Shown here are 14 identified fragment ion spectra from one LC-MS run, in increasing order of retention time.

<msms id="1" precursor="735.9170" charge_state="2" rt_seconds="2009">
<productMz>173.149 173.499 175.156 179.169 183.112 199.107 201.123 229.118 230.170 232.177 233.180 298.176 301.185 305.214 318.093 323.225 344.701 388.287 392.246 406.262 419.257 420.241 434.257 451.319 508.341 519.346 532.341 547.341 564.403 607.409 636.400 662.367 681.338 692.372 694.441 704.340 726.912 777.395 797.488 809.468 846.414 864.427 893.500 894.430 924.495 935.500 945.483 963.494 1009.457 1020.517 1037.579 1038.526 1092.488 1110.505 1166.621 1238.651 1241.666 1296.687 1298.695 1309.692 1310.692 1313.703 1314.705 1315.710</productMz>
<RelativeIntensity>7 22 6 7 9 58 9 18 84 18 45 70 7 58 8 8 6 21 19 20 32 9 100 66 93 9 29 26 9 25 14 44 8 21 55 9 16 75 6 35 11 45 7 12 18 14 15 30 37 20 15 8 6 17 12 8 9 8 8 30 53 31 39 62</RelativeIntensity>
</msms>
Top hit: [TMTpro]-EIDDSVGK[TMTpro] (0.99)
Mass error: -1.9 ppm | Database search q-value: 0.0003 | Source protein: N-acetylgalactosamine-6-sulfatase (Galns, Q32KJ6) | Organism: Rattus norvegicus | Neutral mass: 1469.819 Da
Interpreted peaks: 434.257 = b1 | 508.341 = y2 | 777.395 = b4 | 451.319 = y1 | 305.214 = cleaved tag | 694.441 = y4 | 864.427 = b5 | 662.367 = b3 | 809.468 = y5 | 963.494 = b6 | 547.341 = b2 | 607.409 = y3 | 1020.517 = b7 | 406.262 = a1 | 229.118 = int(ID) | 924.495 = y6 | 726.912 = precursor-H2O++ | 1037.579 = y7 | 945.483 = b6-H2O | 935.500 = a6 | 846.414 = b5-H2O | 519.346 = a2 | 201.123 = int(ID-CO) | 318.093 = int(DDS)

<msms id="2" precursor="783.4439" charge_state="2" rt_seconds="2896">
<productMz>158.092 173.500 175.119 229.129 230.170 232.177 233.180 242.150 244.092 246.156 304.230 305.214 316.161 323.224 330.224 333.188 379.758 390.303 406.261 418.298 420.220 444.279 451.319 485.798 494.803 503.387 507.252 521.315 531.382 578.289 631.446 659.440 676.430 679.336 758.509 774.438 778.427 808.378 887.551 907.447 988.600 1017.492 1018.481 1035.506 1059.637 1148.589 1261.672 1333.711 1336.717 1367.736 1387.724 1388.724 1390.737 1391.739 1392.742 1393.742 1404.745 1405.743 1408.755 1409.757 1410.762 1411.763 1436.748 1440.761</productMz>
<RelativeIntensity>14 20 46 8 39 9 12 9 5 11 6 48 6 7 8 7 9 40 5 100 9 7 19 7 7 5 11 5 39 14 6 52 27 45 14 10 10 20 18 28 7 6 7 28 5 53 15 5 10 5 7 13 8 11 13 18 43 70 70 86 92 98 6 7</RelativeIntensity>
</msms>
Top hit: [TMTpro]-LLQVETASSSAR (0.99)
Mass error: -0.8 ppm | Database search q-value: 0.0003 | Source protein: Nuclear mitotic apparatus protein 1 (Numa1, F1LW91) | Organism: Rattus norvegicus | Neutral mass: 1564.873 Da
Interpreted peaks: 418.298 = b1 | 1148.589 = y11 | 659.440 = b3 | 305.214 = cleaved tag | 175.119 = y1 | 679.336 = y7 | 390.303 = a1 | 531.382 = b2 | 1035.506 = y10 | 907.447 = y9 | 808.378 = y8 | 887.551 = b5 | 758.509 = b4 | 158.092 = y1-NH3 | 578.289 = y6 | 507.252 = y5 | 246.156 = y2 | 774.438 = precursor-H2O++ | 420.220 = y4 | 242.150 = int(LQ) | 229.129 = y2-NH3 | 1018.481 = y10-NH3 | 333.188 = y3 | 988.600 = b6 | 316.161 = y3-NH3 | 1017.492 = y10-H2O | 631.446 = a3 | 1059.637 = b7 | 503.387 = a2

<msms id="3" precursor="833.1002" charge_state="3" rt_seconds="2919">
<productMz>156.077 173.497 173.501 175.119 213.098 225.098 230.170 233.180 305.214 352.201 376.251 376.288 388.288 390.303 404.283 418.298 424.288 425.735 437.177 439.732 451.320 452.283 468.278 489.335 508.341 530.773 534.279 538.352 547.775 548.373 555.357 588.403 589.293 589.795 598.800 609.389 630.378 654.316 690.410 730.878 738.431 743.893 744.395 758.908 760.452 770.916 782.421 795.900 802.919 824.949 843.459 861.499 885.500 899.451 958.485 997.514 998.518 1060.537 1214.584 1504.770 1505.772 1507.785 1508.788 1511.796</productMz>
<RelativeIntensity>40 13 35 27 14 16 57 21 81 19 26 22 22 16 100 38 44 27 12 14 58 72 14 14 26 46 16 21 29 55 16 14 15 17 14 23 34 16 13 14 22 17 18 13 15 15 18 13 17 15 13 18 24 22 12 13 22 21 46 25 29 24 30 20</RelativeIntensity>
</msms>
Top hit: [TMTpro]-IHFDQDLHTNSPSYSK[TMTpro] (0.90)
Mass error: -4.3 ppm | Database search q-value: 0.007 | Source protein: Phosphatidylserine decarboxylase proenzyme, mitochondrial (Pisd, D3ZAW2) | Organism: Rattus norvegicus | Neutral mass: 2496.279 Da
Interpreted peaks: 305.214 = cleaved tag | 451.320 = y1 | 530.773 = b6++ | 418.298 = b1 | 885.500 = y5 | 1060.537 = b6 | 538.352 = y2 | 555.357 = b2 | 390.303 = a1

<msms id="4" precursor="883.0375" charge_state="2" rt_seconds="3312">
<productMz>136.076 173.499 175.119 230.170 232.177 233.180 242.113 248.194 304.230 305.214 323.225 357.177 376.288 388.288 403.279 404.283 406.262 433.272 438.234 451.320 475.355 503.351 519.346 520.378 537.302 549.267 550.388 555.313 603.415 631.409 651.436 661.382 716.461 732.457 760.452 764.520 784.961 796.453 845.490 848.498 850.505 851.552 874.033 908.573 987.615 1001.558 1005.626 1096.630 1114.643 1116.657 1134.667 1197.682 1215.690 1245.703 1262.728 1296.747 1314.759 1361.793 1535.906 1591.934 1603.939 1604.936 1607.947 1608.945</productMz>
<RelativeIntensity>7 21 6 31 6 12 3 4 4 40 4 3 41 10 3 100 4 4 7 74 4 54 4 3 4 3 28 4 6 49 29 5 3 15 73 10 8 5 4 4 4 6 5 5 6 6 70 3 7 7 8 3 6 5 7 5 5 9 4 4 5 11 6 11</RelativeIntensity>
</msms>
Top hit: [TMTpro]-VVQEPGSLTVK[TMTpro] (0.99)
Mass error: -2.1 ppm | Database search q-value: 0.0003 | Source protein: FAST kinase domain-containing protein 2, mitochondrial (Fastkd2, Q5M7V7) | Organism: Rattus norvegicus | Neutral mass: 1764.060 Da
Interpreted peaks: 404.283 = b1 | 451.320 = y1 | 760.452 = b4 | 1005.626 = y7 | 503.351 = b2 | 631.409 = b3 | 376.288 = a1 | 305.214 = cleaved tag | 651.436 = y3 | 550.388 = y2 | 732.457 = a4 | 764.520 = y4 | 1361.793 = y10 | 1134.667 = y8 | 1114.643 = b8 | 1116.657 = y8-H2O | 1262.728 = y9 | 603.415 = a3 | 1215.690 = b9 | 1001.558 = b7 | 987.615 = y7-H2O | 851.552 = y5 | 1245.703 = y9-NH3 | 1314.759 = b10 | 908.573 = y6 | 1296.747 = b10-H2O | 874.033 = precursor-H2O++ | 555.313 = int(PGSLTV) | 475.355 = a2 | 242.113 = int(PGS) | 357.177 = int(VQE) | 1197.682 = b9-H2O | 1096.630 = b8-H2O

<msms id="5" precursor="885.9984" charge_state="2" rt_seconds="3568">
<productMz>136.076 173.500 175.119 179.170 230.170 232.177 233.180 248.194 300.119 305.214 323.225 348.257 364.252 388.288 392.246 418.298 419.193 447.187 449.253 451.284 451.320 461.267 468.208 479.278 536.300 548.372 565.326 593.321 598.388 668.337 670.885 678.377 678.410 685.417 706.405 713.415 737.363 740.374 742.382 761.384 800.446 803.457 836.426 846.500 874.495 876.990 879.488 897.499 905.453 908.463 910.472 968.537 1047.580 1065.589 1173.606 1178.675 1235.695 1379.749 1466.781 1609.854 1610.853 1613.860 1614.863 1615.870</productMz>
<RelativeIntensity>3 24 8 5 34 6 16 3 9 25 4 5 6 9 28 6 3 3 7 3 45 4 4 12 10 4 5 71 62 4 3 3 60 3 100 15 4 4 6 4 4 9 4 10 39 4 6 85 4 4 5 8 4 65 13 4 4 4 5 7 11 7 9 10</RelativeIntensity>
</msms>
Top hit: [TMTpro]-SSGGLPAPSDFK[TMTpro] (0.99)
Mass error: +0.8 ppm | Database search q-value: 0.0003 | Source protein: dipeptidyl-peptidase IV (Dpp8, A6J5D8) | Organism: Rattus norvegicus | Neutral mass: 1769.982 Da
Interpreted peaks: 706.405 = b5 | 897.499 = y5 | 593.321 = b4 | 1065.589 = y7 | 598.388 = y2 | 678.410 = a5 | 451.320 = y1 | 874.495 = b7 | 392.246 = b1 | 305.214 = cleaved tag | 713.415 = y3 | 1173.606 = b10 | 479.278 = b2 | 846.500 = a7 | 536.300 = b3 | 300.119 = int(PSD) | 803.457 = b6 | 968.537 = y6 | 364.252 = a1 | 879.488 = y5-H2O | 565.326 = a4 | 1047.580 = y7-H2O | 876.990 = precursor-H2O++ | 800.446 = y4 | 1178.675 = y8 | 1379.749 = y11 | 461.267 = b2-H2O | 468.208 = int(PAPSD) | 1235.695 = y9 | 447.187 = int(PSDF) | 451.284 = a2

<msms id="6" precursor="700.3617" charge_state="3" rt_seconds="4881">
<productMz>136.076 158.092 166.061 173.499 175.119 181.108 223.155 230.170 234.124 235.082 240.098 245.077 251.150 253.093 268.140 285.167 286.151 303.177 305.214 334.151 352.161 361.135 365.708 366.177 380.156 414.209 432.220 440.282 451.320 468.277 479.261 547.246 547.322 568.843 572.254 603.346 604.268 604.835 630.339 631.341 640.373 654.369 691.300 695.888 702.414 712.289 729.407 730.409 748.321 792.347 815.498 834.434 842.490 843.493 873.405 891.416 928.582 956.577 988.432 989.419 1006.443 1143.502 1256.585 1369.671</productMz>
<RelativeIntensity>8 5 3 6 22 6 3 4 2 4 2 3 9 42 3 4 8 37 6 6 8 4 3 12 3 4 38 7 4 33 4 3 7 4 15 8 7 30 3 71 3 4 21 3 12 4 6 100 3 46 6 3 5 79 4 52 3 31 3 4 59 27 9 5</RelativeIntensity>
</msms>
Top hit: [TMTpro]-YYVLLHDVTSGDEQR (0.99)
Mass error: -1.1 ppm | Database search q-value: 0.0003 | Source protein: Trafficking protein particle complex subunit 8 (Trappc8, F1M9W9) | Organism: Rattus norvegicus | Neutral mass: 2098.063 Da
Interpreted peaks: 730.409 = b3 | 843.493 = b4 | 631.341 = b2 | 1006.443 = y9 | 891.416 = y8 | 792.347 = y7 | 253.093 = int(HD) | 432.220 = y3 | 303.177 = y2 | 468.277 = b1 | 956.577 = b5 | 604.835 = b7++ | 1143.502 = y10 | 175.119 = y1 | 691.300 = y6 | 572.254 = y10++ | 366.177 = int(LHD) | 702.414 = a3 | 1256.585 = y11 | 251.150 = int(LH) | 603.346 = a2 | 136.076 = imm Y | 352.161 = int(HDV) | 286.151 = y2-NH3 | 604.268 = y5 | 547.322 = b6++ | 440.282 = a1 | 815.498 = a4 | 305.214 = cleaved tag | 158.092 = y1-NH3 | 1369.671 = y12 | 414.209 = y3-H2O | 654.369 = b8++ | 989.419 = y9-NH3 | 361.135 = int(TSGD) | 479.261 = int(LLHD) | 285.167 = y2-H2O | 873.405 = y8-H2O | 223.155 = int(LH-CO) | 928.582 = a5 | 988.432 = y9-H2O | 695.888 = b9-H2O++ | 547.246 = y4 | 834.434 = b12++ | 245.077 = int(DE)

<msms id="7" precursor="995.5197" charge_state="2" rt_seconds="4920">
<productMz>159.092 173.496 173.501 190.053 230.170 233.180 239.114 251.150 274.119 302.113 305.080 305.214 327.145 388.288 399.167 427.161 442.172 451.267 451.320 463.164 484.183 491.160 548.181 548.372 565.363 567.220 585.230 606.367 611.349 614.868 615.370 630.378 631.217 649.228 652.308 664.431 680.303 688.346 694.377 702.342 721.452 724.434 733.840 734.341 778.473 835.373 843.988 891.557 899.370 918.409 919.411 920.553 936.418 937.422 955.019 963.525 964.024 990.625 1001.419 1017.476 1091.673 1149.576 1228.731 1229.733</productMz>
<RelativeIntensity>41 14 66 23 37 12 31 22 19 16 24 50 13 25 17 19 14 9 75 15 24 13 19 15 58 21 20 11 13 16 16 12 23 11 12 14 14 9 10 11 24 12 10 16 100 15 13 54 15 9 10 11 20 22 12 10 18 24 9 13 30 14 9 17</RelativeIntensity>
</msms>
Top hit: [Acetyl]-M[Oxidation]DWGTLHTVIGGVNK[TMTpro] (0.99)
Mass error: -3.3 ppm | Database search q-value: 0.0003 | Source protein: Gap junction protein (Gjb6, A6KHB2) | Organism: Rattus norvegicus | Neutral mass: 1989.025 Da
Interpreted peaks: 778.473 = y5 | 451.320 = y1 | 565.363 = y2 | 891.557 = y6 | 305.214 = cleaved tag | 159.092 = imm W | 239.114 = int(HT) | 1091.673 = y8 | 484.183 = b4-CH4SO | 305.080 = b2 | 721.452 = y4 | 990.625 = y7 | 631.217 = b5-H2O | 190.053 = b1 | 251.150 = int(LH) | 937.422 = b8-CH4SO iso1 | 585.230 = b5-CH4SO | 936.418 = b8-CH4SO | 548.181 = b4 | 427.161 = b3-CH4SO | 274.119 = int(DW-CO) | 964.024 = precursor-CH4SO++ iso1 | 302.113 = int(DW) | 615.370 = y9++ iso1 | 614.868 = y9++ | 463.164 = a3 | 899.370 = b7 | 835.373 = b7-CH4SO | 664.431 = y3 | 491.160 = b3 | 649.228 = b5 | 963.525 = precursor-CH4SO++ | 451.267 = int(LHTV) | 1228.731 = y9

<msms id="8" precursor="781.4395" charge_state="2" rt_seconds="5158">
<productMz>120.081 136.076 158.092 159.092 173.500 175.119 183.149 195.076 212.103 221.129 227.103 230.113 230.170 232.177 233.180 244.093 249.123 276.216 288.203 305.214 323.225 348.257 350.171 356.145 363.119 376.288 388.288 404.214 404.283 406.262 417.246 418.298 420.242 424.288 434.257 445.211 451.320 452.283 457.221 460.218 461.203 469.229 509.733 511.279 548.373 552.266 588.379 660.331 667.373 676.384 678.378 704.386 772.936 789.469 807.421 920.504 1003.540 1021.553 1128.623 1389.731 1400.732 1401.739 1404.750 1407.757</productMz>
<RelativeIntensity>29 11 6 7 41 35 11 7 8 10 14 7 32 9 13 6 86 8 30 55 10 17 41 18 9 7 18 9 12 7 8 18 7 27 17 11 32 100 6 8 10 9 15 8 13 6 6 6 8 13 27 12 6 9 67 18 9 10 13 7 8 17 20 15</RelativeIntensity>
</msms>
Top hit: [TMTpro]-ELELLNEELR (0.90)
Mass error: -2.5 ppm | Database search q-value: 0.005 | Source protein: E3 ubiquitin-protein ligase PDZRN3 (Pdzrn3, P68907) | Organism: Rattus norvegicus | Neutral mass: 1560.864 Da
Interpreted peaks: 305.214 = cleaved tag | 175.119 = y1 | 288.203 = y2 | 434.257 = b1 | 676.384 = b3 | 1128.623 = y9 | 789.469 = b4 | 417.246 = y3 | 406.262 = a1 | 158.092 = y1-NH3 | 660.331 = y5

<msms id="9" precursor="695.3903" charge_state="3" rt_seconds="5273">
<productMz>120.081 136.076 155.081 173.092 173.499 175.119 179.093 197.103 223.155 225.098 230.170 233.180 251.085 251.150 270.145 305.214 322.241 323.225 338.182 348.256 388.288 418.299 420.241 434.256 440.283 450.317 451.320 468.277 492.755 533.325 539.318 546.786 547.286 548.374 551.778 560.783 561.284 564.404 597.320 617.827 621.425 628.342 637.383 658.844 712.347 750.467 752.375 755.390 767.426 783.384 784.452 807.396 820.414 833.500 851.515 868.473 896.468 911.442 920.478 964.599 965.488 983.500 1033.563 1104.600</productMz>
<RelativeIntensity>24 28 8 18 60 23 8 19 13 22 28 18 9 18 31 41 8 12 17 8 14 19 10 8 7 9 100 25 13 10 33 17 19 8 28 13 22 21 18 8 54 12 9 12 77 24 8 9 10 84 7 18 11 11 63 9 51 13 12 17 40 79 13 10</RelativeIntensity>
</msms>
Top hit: [TMTpro]-YEDAISHLTEGLK[TMTpro] (0.99)
Mass error: +2.1 ppm | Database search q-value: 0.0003 | Neutral mass: 2083.149 Da
Interpreted peaks: 451.320 = y1 | 783.384 = b4 | 983.500 = b6 | 712.347 = b3 | 851.515 = y5 | 621.425 = y3 | 896.468 = b5 | 305.214 = cleaved tag | 965.488 = b6-H2O | 136.076 = imm Y | 551.778 = b7-H2O++ | 468.277 = b1 | 750.467 = y4 | 225.098 = int(SH) | 564.404 = y2 | 197.103 = int(SH-CO) | 597.320 = b2 | 251.150 = int(HL) | 338.182 = int(ISH) | 964.599 = y6 | 560.783 = b7++ | 223.155 = int(HL-CO) | 658.844 = b9-H2O++ | 833.500 = y5-H2O | 868.473 = a5 | 755.390 = a4 | 440.283 = a1

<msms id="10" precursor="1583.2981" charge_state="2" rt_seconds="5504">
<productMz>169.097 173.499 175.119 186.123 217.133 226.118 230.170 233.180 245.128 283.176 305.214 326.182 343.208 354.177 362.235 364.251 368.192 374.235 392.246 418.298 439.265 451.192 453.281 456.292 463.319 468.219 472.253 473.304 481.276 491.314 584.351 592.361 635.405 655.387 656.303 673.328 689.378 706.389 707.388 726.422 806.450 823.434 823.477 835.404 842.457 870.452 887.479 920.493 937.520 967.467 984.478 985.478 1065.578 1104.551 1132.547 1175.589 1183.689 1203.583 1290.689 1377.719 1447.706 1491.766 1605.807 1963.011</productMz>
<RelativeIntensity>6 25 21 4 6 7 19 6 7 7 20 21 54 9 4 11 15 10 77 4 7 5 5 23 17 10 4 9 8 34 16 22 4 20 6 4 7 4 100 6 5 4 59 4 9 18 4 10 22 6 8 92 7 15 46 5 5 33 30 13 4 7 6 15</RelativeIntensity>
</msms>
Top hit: [TMTpro]-SVTDYDFAPFLNNSPQQNPAAQLPAR (0.99)
Mass error: -1.1 ppm | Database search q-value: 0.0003 | Neutral mass: 3164.582 Da
Interpreted peaks: 707.388 = b4 | 985.478 = b6 | 392.246 = b1 | 823.477 = y8 | 343.208 = y3 | 1132.547 = b7 | 491.314 = b2 | 1203.583 = b8 | 1290.689 = y12 | 456.292 = y4 | 937.520 = y9 | 592.361 = b3 | 175.119 = y1 | 326.182 = y3-NH3 | 655.387 = y6 | 305.214 = cleaved tag | 870.452 = b5 | 463.319 = a2 | 584.351 = y5 | 368.192 = int(PAAQ) | 1104.551 = a7 | 1963.011 = y18 | 1377.719 = y13 | 364.251 = a1 | 468.219 = int(PQQN) | 920.493 = y9-NH3 | 354.177 = int(PQQ) | 473.304 = b2-H2O | 842.457 = a5 | 481.276 = int(PAAQL) | 1065.578 = y10 | 439.265 = y4-NH3 | 245.128 = int(PF) | 1491.766 = y14 | 226.118 = int(PQ) | 967.467 = b6-H2O | 726.422 = y7 | 169.097 = int(AP) | 1605.807 = y15 | 217.133 = int(PF-CO) | 1175.589 = a8 | 806.450 = y8-NH3 | 673.328 = int(PFLNNS) | 1447.706 = b10 | 472.253 = int(PFLN)

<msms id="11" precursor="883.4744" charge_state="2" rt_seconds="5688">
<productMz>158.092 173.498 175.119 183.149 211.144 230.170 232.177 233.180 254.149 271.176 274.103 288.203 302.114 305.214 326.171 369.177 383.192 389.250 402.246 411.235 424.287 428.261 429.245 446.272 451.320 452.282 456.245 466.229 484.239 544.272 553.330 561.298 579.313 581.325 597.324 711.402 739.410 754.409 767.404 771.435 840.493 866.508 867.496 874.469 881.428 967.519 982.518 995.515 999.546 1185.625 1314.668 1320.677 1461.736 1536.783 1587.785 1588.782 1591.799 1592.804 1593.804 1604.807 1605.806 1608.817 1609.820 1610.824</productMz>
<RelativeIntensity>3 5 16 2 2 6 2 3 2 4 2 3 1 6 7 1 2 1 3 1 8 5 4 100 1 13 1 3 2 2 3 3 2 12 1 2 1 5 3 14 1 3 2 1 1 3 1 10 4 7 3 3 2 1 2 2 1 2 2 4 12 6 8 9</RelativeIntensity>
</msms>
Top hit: [TMTpro]-FEWDLPLDGTLR (0.99)
Mass error: -1.6 ppm | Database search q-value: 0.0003 | Source protein: Extended synaptotagmin-1 (Esyt1, Q9Z1X1) | Organism: Rattus norvegicus | Neutral mass: 1764.934 Da
Interpreted peaks: 446.272 = y4 | 175.119 = y1 | 771.435 = y7 | 452.282 = b1 | 581.325 = b2 | 995.515 = b5 | 424.287 = a1 | 326.171 = int(DLP) | 1185.625 = y10 | 305.214 = cleaved tag | 428.261 = y4-H2O | 754.409 = y7-NH3 | 271.176 = y2-NH3 | 429.245 = y4-NH3 | 999.546 = y9 | 561.298 = y5 | 1320.677 = b8 | 767.404 = b3 | 553.330 = a2 | 288.203 = y2 | 1314.668 = y11 | 967.519 = a5 | 866.508 = y8-H2O | 158.092 = y1-NH3 | 544.272 = y5-NH3 | 183.149 = int(LP-CO) | 383.192 = int(PLDG) | 867.496 = y8-NH3 | 484.239 = int(PLDGT) | 211.144 = int(LP) | 274.103 = int(DGT) | 739.410 = a3 | 982.518 = y9-NH3 | 597.324 = int(PLDGTL) | 302.114 = int(WD) | 389.250 = y3 | 874.469 = precursor-H2O++

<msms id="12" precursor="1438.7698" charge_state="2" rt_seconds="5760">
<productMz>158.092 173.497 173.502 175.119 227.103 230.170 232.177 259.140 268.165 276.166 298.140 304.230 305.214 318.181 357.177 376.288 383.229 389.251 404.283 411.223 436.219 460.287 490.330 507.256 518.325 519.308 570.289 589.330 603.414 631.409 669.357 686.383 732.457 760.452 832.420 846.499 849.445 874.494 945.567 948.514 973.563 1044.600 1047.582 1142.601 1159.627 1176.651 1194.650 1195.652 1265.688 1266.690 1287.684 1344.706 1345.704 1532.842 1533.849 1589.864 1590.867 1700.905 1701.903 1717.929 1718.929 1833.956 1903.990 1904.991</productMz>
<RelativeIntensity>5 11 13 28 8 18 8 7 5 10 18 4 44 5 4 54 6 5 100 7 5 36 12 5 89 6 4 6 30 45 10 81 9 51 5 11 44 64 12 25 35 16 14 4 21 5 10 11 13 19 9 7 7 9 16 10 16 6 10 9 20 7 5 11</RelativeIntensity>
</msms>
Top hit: [TMTpro]-VNIENVADQGPGIAFVVYPEALTR (0.99)
Mass error: -5.4 ppm | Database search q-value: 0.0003 | Source protein: Sodium- and chloride-dependent glycine transporter 2 (Slc6a5, P58295) | Organism: Rattus norvegicus | Neutral mass: 2875.525 Da
Interpreted peaks: 404.283 = b1 | 518.325 = b2 | 686.383 = y6 | 874.494 = b5 | 376.288 = a1 | 760.452 = b4 | 631.409 = b3 | 305.214 = cleaved tag | 849.445 = y7 | 460.287 = y4 | 973.563 = b6 | 603.414 = a3 | 175.119 = y1 | 948.514 = y8 | 1159.627 = b8 | 1266.690 = y11 iso1 | 298.140 = int(PEA) | 1590.867 = y15 iso1 | 1533.849 = y14 iso1 | 1044.600 = b7 | 1047.582 = y9 | 1265.688 = y11 | 945.567 = a6 | 490.330 = a2 | 1195.652 = y10 iso1 | 1904.991 = y18 iso1 | 846.499 = a5 | 1194.650 = y10 | 669.357 = y6-NH3 | 1589.864 = y15 | 1701.903 = y16-NH3 iso1 | 276.166 = y2 | 1717.929 = y16 | 1532.842 = y14 | 1287.684 = b9 | 732.457 = a4 | 227.103 = int(PE) | 259.140 = y2-NH3 | 1345.704 = b10 iso1 | 1344.706 = b10 | 411.223 = int(PEAL) | 1700.905 = y16-NH3 | 589.330 = y5 | 1176.651 = y10-H2O | 1903.990 = y18 | 318.181 = int(AFV) | 389.251 = y3 | 832.420 = y7-NH3 | 268.165 = int(PGI) | 158.092 = y1-NH3 | 357.177 = int(NIE) | 1142.601 = b8-NH3

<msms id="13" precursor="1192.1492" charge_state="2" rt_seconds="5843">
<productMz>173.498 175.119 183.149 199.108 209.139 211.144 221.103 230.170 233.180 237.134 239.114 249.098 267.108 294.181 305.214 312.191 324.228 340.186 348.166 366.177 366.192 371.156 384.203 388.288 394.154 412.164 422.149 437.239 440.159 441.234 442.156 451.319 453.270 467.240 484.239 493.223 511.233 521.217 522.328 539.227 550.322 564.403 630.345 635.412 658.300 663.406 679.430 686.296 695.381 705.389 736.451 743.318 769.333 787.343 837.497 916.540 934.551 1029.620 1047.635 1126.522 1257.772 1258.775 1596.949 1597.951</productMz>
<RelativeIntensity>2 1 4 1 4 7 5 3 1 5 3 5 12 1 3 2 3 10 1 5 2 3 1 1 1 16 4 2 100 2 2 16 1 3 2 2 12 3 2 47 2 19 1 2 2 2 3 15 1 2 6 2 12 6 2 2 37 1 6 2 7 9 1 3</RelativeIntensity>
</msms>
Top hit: [Acetyl]-MEHVFTPLEPLLPTGDLK[TMTpro] (0.99)
Mass error: +0.4 ppm | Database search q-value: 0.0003 | Source protein: Thiamine pyrophosphokinase (Tpk1, A0A9K3Y7A3) | Organism: Rattus norvegicus | Neutral mass: 2382.284 Da
Interpreted peaks: 440.159 = b3 | 539.227 = b4 | 934.551 = y6 | 564.403 = y2 | 451.319 = y1 | 412.164 = a3 | 686.296 = b5 | 267.108 = int(EH) | 511.233 = a4 | 769.333 = b6-H2O | 340.186 = int(PLE) | 1258.775 = y9 iso1 | 1257.772 = y9 | 211.144 = int(PL) | 787.343 = b6 | 736.451 = y4 | 1047.635 = y7 | 366.177 = int(EHV) | 237.134 = int(HV) | 249.098 = int(EH-H2O) | 209.139 = int(HV-CO) | 183.149 = int(PL-CO) | 422.149 = b3-H2O | 324.228 = int(PLL) | 371.156 = int(PTGD) | 679.430 = y3 | 521.217 = b4-H2O | 1597.951 = y12 iso1 | 239.114 = int(EH-CO) | 305.214 = cleaved tag | 437.239 = int(PLEP) | 663.406 = int(PLEPLL) | 658.300 = a5 | 916.540 = y6-H2O | 522.328 = int(PLLPT) | 550.322 = int(PLEPL) | 1126.522 = b9 | 441.234 = int(TPLE) | 484.239 = int(PTGDL) | 312.191 = int(TPL) | 837.497 = y5 | 1596.949 = y12 | 453.270 = int(LEPL) | 294.181 = int(TPL-H2O) | 199.108 = int(TP) | 384.203 = int(HVF) | 1029.620 = y7-H2O | 348.166 = int(EHV-H2O)

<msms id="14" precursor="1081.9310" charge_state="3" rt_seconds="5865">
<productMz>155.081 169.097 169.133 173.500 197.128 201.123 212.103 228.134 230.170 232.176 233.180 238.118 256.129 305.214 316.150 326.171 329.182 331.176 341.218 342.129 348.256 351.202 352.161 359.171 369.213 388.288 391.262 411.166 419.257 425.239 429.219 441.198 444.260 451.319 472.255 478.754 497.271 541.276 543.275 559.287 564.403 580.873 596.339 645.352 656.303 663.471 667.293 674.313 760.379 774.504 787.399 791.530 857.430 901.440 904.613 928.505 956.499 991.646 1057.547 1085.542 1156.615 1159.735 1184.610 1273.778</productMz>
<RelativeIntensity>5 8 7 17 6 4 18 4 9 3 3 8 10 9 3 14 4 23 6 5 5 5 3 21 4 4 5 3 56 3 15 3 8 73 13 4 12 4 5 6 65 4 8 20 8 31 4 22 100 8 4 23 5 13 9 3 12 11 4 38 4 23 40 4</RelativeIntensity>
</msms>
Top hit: [TMTpro]-NPEDPVEVPGGFLSDLNPASLQVIK[TMTpro] (0.99)
Mass error: +0.9 ppm | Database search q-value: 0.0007 | Neutral mass: 3242.771 Da
Interpreted peaks: 760.379 = b4 | 451.319 = y1 | 564.403 = y2 | 419.257 = b1 | 1184.610 = b8 | 1085.542 = b7 | 663.471 = y3 | 791.530 = y4 | 1159.735 = y8 | 359.171 = int(PGGF) | 645.352 = b3 | 212.103 = int(NP) | 326.171 = int(PVE) | 472.255 = int(PGGFL) | 497.271 = int(PASLQ) | 956.499 = b6 | 991.646 = y6 | 256.129 = int(PAS) | 305.214 = cleaved tag | 904.613 = y5 | 596.339 = int(PASLQV) | 238.118 = int(PAS-H2O) | 774.504 = y4-NH3 | 169.097 = int(PA) | 169.133 = int(PV-CO) | 341.218 = int(LQV) | 559.287 = int(PGGFLS) | 197.128 = int(PV) | 155.081 = int(PG) | 857.430 = b5 | 391.262 = a1 | 342.129 = int(PED) | 228.134 = int(LN) | 1156.615 = a8 | 201.123 = int(LS) | 667.293 = int(PEDPVE) | 329.182 = int(SLQ) | 1273.778 = y9 | 369.213 = int(PASL) | 1057.547 = a7 | 928.505 = a6 | 441.198 = int(EDPV) | 316.150 = int(LSD) | 425.239 = int(PVEV)

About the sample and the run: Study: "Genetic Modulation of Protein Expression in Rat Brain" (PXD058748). Species: Rattus norvegicus. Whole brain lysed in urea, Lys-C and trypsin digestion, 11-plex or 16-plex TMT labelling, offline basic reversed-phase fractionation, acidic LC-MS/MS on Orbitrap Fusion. The sample: material: whole brain. Digestion was done with trypsin. Instrument = Orbitrap Fusion; fragmentation = HCD.